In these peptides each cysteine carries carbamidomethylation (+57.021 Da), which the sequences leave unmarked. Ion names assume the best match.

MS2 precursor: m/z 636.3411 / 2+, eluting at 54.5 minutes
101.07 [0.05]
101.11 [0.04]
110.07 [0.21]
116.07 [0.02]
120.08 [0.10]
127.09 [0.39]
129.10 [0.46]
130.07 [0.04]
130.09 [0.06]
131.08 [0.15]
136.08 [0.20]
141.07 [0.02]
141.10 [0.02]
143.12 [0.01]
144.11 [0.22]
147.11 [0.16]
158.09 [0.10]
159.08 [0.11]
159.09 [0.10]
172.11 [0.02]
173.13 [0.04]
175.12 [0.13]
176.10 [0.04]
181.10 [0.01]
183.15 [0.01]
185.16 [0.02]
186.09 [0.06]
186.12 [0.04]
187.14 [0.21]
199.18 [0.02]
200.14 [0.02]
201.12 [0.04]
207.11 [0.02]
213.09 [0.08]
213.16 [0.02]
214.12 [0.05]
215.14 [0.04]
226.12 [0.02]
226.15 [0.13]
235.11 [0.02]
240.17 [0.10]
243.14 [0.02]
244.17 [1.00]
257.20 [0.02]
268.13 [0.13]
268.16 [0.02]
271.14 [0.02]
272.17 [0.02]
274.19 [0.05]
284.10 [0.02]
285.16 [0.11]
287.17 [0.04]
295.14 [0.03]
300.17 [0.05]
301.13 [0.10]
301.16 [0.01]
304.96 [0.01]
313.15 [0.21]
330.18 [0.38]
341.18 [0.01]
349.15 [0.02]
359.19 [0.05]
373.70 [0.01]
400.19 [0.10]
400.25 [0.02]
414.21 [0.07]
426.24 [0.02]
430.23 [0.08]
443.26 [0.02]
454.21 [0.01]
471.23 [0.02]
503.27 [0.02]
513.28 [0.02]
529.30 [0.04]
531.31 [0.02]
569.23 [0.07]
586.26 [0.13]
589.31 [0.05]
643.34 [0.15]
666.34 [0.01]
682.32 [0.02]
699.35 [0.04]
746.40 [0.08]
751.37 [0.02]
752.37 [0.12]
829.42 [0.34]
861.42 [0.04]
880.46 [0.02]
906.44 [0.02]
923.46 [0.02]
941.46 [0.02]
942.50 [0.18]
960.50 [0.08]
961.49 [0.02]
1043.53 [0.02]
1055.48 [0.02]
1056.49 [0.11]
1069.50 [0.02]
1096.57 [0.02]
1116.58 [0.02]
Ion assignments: y1 (147.11); y2 (244.17); y3 (359.19); y4 (430.23); y5 (529.30); y6 (643.34); y7 (829.42); y8 (942.50); b2 (159.08); b3 (330.18); b4 (443.26); y1-H2O (129.10); y1-NH3 (130.09); y2-H2O (226.15); y3-H2O (341.18); y9-NH3 (1096.57); b2-H2O (141.07); b3-NH3 (313.15); b4-NH3 (426.24); a2 (131.08); internal-NVA (285.16); internal-IWN (414.21); internal-WNVA (471.23); internal-IWNV (513.28); immonium K (101.11); immonium W (159.09)
First choice: SAK[Carbamyl]IWNVADPK
Probability correct: 0.90
PTMs: carbamylation on K3
Monoisotopic mass: 1270.6670 Da
Error: +0.5 ppm
Explained intensity: 49%
Cleavages seen: 9 of 10

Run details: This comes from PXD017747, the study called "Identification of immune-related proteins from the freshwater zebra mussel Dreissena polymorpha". Sampled organism(s): Dreissena polymorpha. Digested with trypsin. Data acquired on Q Exactive HF.